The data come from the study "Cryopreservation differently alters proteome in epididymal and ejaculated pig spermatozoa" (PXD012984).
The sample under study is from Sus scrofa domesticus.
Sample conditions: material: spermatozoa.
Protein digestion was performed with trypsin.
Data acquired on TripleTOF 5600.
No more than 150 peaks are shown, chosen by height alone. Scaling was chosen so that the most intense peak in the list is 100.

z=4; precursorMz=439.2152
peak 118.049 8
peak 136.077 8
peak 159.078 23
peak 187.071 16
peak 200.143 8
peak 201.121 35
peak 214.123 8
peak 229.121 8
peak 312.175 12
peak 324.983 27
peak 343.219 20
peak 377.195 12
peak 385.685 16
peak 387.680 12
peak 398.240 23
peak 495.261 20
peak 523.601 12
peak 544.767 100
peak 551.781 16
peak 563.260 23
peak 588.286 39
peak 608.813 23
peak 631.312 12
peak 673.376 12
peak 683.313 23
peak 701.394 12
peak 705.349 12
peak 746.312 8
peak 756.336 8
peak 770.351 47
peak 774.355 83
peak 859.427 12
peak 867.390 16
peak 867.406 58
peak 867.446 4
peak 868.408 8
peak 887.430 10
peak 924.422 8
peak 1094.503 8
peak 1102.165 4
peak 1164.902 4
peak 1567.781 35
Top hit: DAGRYPNLPSQDQHR (0.99)
Precursor error: +1.4 ppm
Explained intensity: 46%
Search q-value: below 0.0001
Residues the ladder does not order: D1-A2, G3-Y5, P6-N7, Q11-Q13, H14-R15
Fragment ions: 774.355 -> b(7) | 867.406 -> y(7) | 770.351 -> y(6) | 1567.781 -> y(13) | 159.078 -> a(2) | 563.260 -> b(5) | 683.313 -> y(5) | 187.071 -> b(2) | 385.685 -> y(6)^2+ | 312.175 -> y(2) | 377.195 -> internal GRY | 387.680 -> b(7)^2+ | 887.430 -> b(8) | 136.077 -> immonium Y | 756.336 -> b(7)-H2O | 868.408 -> y(7) isotope